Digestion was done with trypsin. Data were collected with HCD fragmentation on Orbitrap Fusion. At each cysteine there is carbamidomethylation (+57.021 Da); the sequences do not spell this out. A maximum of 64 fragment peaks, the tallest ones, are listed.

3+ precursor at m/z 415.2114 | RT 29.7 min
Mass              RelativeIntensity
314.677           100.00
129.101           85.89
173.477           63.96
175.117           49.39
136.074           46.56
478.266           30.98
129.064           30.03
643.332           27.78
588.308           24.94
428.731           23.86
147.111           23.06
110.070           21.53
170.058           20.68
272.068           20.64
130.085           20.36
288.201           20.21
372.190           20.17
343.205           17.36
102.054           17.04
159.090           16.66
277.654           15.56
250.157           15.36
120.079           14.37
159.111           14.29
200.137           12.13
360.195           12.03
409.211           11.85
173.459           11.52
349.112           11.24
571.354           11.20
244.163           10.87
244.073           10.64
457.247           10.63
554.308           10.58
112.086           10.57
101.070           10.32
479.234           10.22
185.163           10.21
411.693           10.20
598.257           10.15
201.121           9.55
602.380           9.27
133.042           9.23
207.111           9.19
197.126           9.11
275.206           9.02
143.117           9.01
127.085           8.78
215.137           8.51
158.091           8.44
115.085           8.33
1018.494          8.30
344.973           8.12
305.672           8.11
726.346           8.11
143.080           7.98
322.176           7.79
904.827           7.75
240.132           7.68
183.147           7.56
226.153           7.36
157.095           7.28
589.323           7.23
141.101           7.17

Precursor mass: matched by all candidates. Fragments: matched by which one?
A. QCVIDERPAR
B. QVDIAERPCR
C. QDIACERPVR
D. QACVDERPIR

A = QCVIDERPAR. Matches (b and y ions) = 7 for A, 2 for B, 1 for C and 2 for D.

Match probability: 99%
Ion assignments:
  101.070 a1
  102.054 immonium E
  112.086 immonium R-NH3
  133.042 immonium C(cam)
  158.091 y1-NH3
  175.117 y1
  250.157 y4 2+
  272.068 b2-NH3
  305.672 y5-H2O 2+
  314.677 y5 2+
  343.205 y3
  372.190 y6 2+
  428.731 y7 2+
  478.266 y8 2+
  598.257 b5-H2O
  726.346 y6-NH3